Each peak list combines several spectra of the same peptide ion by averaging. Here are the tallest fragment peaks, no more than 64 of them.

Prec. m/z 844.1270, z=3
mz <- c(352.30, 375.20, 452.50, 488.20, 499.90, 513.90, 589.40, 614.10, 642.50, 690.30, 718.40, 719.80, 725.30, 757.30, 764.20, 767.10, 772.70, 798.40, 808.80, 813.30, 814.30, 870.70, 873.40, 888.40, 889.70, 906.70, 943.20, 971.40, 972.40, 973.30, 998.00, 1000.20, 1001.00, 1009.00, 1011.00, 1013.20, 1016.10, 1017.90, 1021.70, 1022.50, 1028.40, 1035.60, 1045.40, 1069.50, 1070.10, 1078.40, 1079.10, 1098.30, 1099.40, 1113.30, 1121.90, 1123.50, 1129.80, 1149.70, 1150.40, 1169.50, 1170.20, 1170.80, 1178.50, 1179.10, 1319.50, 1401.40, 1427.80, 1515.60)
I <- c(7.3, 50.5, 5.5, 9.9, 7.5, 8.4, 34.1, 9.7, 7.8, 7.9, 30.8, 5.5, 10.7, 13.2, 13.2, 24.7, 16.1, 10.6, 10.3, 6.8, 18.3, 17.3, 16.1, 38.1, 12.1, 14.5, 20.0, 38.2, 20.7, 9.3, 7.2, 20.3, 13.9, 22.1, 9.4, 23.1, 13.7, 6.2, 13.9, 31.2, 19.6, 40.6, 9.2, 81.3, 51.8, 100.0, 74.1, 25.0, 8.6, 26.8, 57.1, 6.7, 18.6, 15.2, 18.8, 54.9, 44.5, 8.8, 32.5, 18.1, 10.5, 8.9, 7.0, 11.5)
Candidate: DVGGNANPFGVFLLLQGLETLSLR 0.90
Mods: none; Chemical formula: C115H184N30O34; Monoisotopic mass: 2529.3591 Da; Matched intensity: 52%; Species: Schizosaccharomyces pombe
Peak assignments: y3+ (375.20), y4+ (488.20), y5+ (589.40), y6+ (718.40), y8+ (888.40), y10+ (1129.80), y18++ (1009.00), b8+ (725.30), b11+ (1028.40), b19++ (971.40), b20++ (1022.50), b21++ (1078.40), b22++ (1121.90), b23++ (1178.50), y17-H2O++ (943.20), y18-H2O++ (1000.20), y22-H2O++ (1149.70), b20-H2O++ (1013.20), b21-H2O++ (1069.50), b22-H2O++ (1113.30), b23-H2O++ (1169.50)

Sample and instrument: The material is from Schizosaccharomyces pombe. MS2 fragmentation method: CID. Expect fragment mass errors of up to 0.5 m/z.